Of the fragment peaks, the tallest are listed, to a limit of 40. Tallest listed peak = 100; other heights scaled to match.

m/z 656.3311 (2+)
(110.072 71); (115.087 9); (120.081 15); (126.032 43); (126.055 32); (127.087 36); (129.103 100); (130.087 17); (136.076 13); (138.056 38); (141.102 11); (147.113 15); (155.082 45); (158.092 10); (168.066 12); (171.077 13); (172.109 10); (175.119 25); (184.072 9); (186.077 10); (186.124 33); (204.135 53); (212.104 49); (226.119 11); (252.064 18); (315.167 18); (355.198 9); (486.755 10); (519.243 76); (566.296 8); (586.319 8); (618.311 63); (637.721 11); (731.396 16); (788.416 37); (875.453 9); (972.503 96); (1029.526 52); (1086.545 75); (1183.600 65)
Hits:
* AGPGGPSGIVGEEGK - 99%
Calculated monoisotopic mass: 1310.6466 Da; Matched intensity: 71%; Cleavages seen: 11 of 14; Protein: Uncharacterized protein (A0A913WXS5); Location: 1548-1562; Organism: Exaiptasia diaphana; Order taken from the database: A1-G2, G11-E13
Annotated peaks: GP-CO internal at 127.087, y1-H2O at 129.103, y1-NH3 at 130.087, y1 at 147.113, GP internal at 155.082, y2-H2O at 186.124, y2 at 204.135, GPG internal at 212.104, b3 at 226.119, y3-H2O at 315.167, PSGI internal at 355.198, y10++ at 486.755, y5 at 519.243, y6 at 618.311, y7 at 731.396, y8 at 788.416, y9 at 875.453, y10 at 972.503, y11 at 1029.526, y12 at 1086.545, y13 at 1183.600

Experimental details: This sample is of Exaiptasia diaphana origin. The sample: material: whole anemones; extract: TiO2 phosphopeptide enrichment after high pH fractionation. Cleavage enzyme: trypsin. Multiply charged fragments may be listed at their singly charged m/z, since the data were charge-deconvoluted.